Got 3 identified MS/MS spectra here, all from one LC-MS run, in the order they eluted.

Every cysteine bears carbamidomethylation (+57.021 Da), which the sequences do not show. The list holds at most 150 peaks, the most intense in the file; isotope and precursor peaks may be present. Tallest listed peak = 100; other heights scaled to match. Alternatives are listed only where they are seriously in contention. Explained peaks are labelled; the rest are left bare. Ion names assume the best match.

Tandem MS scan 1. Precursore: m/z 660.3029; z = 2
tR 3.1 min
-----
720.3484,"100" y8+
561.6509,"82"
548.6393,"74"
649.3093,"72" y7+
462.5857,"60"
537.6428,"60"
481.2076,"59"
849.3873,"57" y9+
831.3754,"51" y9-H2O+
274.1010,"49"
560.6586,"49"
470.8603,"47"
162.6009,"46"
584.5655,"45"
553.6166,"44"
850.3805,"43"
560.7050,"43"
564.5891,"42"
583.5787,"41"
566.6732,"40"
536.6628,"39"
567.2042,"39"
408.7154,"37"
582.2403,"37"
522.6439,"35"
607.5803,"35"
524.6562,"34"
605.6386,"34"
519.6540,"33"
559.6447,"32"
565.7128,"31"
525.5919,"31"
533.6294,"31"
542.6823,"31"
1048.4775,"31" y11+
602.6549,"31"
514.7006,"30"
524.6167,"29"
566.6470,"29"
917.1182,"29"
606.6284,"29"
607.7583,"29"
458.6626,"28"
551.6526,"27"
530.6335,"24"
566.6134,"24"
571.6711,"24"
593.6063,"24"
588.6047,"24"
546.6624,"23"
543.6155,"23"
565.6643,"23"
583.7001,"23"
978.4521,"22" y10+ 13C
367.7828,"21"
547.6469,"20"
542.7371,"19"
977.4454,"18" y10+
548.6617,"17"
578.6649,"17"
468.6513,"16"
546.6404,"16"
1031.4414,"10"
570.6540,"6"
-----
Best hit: EAAAQEAGTDTAGK
Match confidence: fairly high, 90%
Bonds covered: 5 of 13
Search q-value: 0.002
Protein's organism: Bos taurus
Measured neutral mass: 1318.591 Da

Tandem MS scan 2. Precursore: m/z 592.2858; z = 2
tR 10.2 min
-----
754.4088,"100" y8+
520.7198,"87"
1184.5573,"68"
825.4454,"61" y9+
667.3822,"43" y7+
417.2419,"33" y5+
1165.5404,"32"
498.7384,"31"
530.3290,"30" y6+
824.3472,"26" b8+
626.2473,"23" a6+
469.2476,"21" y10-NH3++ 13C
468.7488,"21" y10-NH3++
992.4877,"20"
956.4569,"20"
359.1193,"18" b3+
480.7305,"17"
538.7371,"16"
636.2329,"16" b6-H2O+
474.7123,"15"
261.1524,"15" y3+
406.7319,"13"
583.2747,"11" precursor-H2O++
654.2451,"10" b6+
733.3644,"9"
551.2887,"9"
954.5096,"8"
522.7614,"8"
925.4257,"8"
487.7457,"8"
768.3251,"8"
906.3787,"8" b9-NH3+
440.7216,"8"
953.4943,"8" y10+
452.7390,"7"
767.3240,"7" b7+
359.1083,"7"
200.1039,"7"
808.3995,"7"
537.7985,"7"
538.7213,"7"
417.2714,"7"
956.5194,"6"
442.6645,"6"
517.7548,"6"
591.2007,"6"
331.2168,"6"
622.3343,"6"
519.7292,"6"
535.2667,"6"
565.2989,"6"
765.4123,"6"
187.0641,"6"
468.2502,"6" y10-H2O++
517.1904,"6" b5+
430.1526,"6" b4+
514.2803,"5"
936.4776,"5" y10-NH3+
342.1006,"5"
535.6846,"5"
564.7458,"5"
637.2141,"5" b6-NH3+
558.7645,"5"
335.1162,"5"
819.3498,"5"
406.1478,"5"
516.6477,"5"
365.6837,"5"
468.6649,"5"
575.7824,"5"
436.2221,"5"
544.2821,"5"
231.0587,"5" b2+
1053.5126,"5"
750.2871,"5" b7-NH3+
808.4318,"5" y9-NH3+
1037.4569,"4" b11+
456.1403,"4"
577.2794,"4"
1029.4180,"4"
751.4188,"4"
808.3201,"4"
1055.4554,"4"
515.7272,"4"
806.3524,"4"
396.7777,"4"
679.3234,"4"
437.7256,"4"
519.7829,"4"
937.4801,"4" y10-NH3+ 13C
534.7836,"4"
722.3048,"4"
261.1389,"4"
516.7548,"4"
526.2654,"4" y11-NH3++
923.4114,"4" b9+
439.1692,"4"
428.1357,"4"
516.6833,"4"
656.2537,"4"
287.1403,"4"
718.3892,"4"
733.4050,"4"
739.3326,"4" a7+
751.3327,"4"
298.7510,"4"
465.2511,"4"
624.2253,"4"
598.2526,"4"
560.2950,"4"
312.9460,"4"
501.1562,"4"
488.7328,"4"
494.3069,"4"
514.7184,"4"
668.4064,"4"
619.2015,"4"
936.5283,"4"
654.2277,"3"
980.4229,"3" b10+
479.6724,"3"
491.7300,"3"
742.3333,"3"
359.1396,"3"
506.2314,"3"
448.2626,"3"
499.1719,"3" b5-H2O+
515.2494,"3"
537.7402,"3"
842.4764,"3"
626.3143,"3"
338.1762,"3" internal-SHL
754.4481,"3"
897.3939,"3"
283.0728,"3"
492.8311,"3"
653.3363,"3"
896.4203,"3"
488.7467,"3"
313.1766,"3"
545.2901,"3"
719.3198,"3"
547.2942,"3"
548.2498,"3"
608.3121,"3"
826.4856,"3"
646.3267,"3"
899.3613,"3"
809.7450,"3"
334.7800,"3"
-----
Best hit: DDQASHLGVGGK
Match confidence: high, 99%
Bonds covered: 10 of 11
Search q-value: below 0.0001
Protein's organism: Bos taurus
Measured neutral mass: 1182.557 Da

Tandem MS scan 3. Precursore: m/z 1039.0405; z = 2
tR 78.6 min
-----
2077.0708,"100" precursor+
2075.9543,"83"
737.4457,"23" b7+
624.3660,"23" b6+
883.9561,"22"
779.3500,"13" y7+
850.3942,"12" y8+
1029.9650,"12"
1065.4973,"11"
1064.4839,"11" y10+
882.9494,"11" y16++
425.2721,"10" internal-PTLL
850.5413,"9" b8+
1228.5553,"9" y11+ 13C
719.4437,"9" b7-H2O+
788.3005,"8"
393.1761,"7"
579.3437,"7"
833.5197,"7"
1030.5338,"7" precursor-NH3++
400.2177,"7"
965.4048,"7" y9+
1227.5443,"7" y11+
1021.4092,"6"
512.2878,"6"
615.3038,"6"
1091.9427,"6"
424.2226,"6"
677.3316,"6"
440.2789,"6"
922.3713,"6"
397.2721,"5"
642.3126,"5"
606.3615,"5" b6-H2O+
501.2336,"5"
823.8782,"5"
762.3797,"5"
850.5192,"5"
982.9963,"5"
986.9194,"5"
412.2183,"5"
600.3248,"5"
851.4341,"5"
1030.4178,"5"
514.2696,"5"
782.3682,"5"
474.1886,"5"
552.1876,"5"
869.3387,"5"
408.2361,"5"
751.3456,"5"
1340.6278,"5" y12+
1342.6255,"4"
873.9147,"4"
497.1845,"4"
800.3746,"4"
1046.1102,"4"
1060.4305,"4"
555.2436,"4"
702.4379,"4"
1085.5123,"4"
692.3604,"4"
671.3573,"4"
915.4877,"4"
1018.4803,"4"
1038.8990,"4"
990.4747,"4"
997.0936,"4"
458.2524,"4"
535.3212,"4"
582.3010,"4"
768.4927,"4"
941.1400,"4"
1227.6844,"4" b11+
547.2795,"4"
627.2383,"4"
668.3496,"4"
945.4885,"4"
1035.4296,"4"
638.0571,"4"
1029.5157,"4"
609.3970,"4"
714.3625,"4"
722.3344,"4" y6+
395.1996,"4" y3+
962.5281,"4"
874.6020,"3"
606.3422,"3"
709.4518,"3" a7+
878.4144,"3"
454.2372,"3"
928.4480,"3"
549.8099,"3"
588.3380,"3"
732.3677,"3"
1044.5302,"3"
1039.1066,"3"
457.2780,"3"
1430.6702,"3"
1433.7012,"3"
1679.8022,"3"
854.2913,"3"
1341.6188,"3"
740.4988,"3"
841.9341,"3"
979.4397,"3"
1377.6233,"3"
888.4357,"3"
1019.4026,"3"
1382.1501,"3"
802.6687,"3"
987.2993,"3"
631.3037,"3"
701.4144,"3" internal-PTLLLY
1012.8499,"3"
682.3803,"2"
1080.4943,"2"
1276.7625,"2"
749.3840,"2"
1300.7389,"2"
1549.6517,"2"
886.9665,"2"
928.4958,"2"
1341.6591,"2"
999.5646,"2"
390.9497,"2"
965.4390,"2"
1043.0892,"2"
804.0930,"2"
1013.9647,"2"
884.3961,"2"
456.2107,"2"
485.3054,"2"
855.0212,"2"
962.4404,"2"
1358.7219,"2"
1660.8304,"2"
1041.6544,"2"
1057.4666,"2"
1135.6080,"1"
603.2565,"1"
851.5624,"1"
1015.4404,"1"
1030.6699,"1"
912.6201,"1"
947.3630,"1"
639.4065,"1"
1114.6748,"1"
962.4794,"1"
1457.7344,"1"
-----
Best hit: IAQPTLLLYVDAGPETM(+15.99)TK
Match confidence: high, 99%
Bonds covered: 10 of 18
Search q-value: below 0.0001
Protein's organism: Bos taurus
Measured neutral mass: 2076.066 Da

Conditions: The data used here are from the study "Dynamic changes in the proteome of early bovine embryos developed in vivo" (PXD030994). The material is from Bos taurus. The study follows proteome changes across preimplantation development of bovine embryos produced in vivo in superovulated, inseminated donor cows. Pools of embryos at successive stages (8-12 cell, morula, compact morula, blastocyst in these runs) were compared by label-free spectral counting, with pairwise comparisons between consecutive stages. Experimental condition: strain: Holstein (donor dams); material: pooled embryos; setting: developed in vivo; time: blastocyst. Digestion: trypsin. The measurements were made on timsTOF Pro.